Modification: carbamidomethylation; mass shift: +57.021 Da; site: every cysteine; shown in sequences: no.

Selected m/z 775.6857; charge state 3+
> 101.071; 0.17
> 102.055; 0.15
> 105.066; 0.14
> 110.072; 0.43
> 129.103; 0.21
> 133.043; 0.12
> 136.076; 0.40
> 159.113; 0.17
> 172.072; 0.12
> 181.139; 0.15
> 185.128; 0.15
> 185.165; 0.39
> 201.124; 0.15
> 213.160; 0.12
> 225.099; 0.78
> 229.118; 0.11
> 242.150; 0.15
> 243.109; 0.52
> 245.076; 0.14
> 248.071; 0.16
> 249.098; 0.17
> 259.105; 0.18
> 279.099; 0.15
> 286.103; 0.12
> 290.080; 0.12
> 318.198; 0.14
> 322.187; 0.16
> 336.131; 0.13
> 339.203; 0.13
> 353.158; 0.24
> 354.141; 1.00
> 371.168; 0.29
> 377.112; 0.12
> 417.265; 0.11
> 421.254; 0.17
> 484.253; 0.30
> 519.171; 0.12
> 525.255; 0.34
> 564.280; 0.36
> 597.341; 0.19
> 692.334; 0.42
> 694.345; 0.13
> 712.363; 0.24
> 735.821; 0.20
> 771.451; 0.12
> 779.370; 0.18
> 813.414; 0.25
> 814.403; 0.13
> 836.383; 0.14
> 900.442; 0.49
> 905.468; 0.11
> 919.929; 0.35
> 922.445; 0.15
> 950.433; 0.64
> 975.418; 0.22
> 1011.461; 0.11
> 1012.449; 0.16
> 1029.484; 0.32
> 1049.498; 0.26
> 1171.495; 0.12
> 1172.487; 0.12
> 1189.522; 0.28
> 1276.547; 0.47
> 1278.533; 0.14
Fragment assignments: y_2 (243.11), y_3 (371.17), y_4 (484.25), y_5 (597.34), y_6 (712.36), y_7 (813.41), y_8 (900.44), y_9 (1029.48), y_10 (1189.52), y_11 (1276.55), b_2 (225.10), b_3 (354.14), b_5 (564.28), b_6 (692.33), b_7 (779.37), b_8 (836.38), b_9 (950.43), b_10 (1049.50), b_10²⁺ (525.26), y_3-H2O (353.16), y_6-H2O (694.35), y_9-NH3 (1012.45), y_10-H2O (1171.50), y_10-NH3 (1172.49), b_3-H2O (336.13), a_9 (922.45), internal GN (172.07), internal DL-CO (201.12), internal DL (229.12), internal IQ (242.15), internal SC (248.07), internal SGN (259.11), internal CE (290.08), internal PIQ (339.20), internal SCE (377.11), immonium Q (101.07), immonium E (102.06), immonium H (110.07), immonium C(cam) (133.04)
Peptide candidates:
1. SHEPIQSGNVSCESTDLIQHS (0.99)
PTMs: only the fixed ones
Formula: C94H149N29O38S
Calculated mass: 2324.0339 Da
Precursor error: +0.6 ppm
Intensity explained: 71%
Protein match: Zinc finger protein 460 (ZNF460, Q14592)
Taxon: Homo sapiens
Observed mass: 2324.035 Da
Stretches of unproven order: S1-H2, P4-I5, H20-S21

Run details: The sample was taken from Homo sapiens. Sample details: material: cultured cells; method: SILAC triplex (light, medium, heavy), Q Exactive HCD DDA; mixed cell types: embryonic stem cells, embryonic stem cell-derived MSC, bone marrow-derived MSC; extract: chromatin-bound protein fraction; fraction: 2. Fragmentation was done with HCD.